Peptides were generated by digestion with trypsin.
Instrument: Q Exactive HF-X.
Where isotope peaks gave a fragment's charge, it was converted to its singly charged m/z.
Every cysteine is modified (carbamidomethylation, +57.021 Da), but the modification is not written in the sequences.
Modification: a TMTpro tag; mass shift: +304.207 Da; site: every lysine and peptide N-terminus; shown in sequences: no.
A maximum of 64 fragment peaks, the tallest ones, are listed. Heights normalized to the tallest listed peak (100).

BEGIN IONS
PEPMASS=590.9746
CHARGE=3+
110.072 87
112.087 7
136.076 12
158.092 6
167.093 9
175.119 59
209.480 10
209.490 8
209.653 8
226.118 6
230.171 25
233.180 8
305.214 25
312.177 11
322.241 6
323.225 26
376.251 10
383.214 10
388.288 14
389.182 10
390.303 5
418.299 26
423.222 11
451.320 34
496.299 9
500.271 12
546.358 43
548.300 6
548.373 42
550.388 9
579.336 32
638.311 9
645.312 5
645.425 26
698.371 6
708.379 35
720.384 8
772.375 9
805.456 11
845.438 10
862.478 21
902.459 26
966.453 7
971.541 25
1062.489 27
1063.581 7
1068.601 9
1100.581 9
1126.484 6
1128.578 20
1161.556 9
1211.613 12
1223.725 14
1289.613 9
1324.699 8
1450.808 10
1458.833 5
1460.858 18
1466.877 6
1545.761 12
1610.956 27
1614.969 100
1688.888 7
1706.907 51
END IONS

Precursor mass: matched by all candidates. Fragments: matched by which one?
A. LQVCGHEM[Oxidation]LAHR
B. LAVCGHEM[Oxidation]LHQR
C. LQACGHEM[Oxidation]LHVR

A, which is LQVCGHEM[Oxidation]LAHR.

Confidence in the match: confident
Labelled peaks: 110.07 [H immonium]; 112.09 [R-NH3 immonium]; 158.09 [y1-NH3]; 175.12 [y1]; 305.21 [tag ion]; 312.18 [y2]; 383.21 [y3]; 390.30 [a1]; 418.30 [b1]; 496.30 [y4]; 500.27 [b6++]; 546.36 [b2]; 579.34 [y5-CH4SO]; 638.31 [b8++]; 645.43 [b3]; 708.38 [y6-CH4SO]; 772.38 [y6]; 805.46 [b4]; 845.44 [y7-CH4SO]; 862.48 [b5]; 902.46 [y8-CH4SO]; 966.45 [y8]; 1062.49 [y9-CH4SO]; 1100.58 [a7]; 1126.48 [y9]; 1128.58 [b7]; 1161.56 [y10-CH4SO]; 1211.61 [b8-CH4SO]; 1289.61 [y11-CH4SO]; 1324.70 [b9-CH4SO]